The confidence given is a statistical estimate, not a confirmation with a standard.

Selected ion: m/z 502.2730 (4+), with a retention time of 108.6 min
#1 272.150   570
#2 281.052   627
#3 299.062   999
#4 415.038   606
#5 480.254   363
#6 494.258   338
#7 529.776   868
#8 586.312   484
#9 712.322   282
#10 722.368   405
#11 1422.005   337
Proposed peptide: HSTQIHSPVAIIELEFGK
Chance of being right: 0.90
Other possibilities: nothing close
Modified residues: none | Theoretical neutral mass: 2005.0633 Da | Precursor mass error: -0.2 ppm | Intensity explained: 42% | Bonds covered: 5 of 17 | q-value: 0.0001 | Precursor neutral mass: 2005.063 Da | Order taken from the database: H1-V9, E13-L14, E15-K18
What each peak is:
- y4, 480.254
- b9^2, 494.258
- b10^2, 529.776
- b11^2, 586.312
- y6, 722.368

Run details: The sample material stems from Mus musculus. Enzymatic digestion was performed using trypsin. Fragmentation by HCD; spectra measured on Orbitrap Exploris 480.